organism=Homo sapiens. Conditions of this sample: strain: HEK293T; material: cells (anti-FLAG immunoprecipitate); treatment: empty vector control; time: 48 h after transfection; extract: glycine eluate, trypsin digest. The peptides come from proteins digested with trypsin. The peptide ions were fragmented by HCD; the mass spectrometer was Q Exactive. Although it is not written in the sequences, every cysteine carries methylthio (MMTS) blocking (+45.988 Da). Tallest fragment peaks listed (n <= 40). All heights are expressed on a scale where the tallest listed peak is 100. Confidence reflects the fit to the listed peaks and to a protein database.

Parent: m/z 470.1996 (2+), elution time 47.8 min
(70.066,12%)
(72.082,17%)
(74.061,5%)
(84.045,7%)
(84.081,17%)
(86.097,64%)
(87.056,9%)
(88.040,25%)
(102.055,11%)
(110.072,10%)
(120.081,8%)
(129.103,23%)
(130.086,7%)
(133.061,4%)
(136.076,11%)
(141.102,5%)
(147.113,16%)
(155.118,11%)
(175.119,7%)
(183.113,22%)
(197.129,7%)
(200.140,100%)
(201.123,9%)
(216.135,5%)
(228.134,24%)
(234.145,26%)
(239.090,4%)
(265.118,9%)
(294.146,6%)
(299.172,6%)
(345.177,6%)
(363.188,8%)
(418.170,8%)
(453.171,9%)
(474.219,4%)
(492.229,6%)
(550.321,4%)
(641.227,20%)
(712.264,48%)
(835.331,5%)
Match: NLACEESK
Assignment confidence: 0.99
Not ruled out: none
Modified residues: only the fixed ones
Matched intensity: 67%
Backbone bonds with an ion: 6 of 7
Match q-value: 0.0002
Organism: Homo sapiens
Precursor neutral mass: 938.385 Da
Order not fixed by the main ion series: N1-L2
Ion assignments:
(70.066,12%) "unassigned"
(72.082,17%) "unassigned"
(74.061,5%) "unassigned"
(84.045,7%) "E-H2O immonium"
(84.081,17%) "K-NH3 immonium"
(86.097,64%) "L/I immonium"
(87.056,9%) "a1"
(88.040,25%) "unassigned"
(102.055,11%) "E immonium"
(110.072,10%) "unassigned"
(120.081,8%) "unassigned"
(129.103,23%) "y1-H2O"
(130.086,7%) "y1-NH3"
(133.061,4%) "unassigned"
(136.076,11%) "unassigned"
(141.102,5%) "unassigned"
(147.113,16%) "y1"
(155.118,11%) "unassigned"
(175.119,7%) "unassigned"
(183.113,22%) "unassigned"
(197.129,7%) "unassigned"
(200.140,100%) "a2"
(201.123,9%) "unassigned"
(216.135,5%) "y2-H2O"
(228.134,24%) "b2"
(234.145,26%) "y2"
(239.090,4%) "unassigned"
(265.118,9%) "unassigned"
(294.146,6%) "unassigned"
(299.172,6%) "b3"
(345.177,6%) "y3-H2O"
(363.188,8%) "y3"
(418.170,8%) "unassigned"
(453.171,9%) "unassigned"
(474.219,4%) "y4-H2O"
(492.229,6%) "y4"
(550.321,4%) "unassigned"
(641.227,20%) "y5"
(712.264,48%) "y6"
(835.331,5%) "unassigned"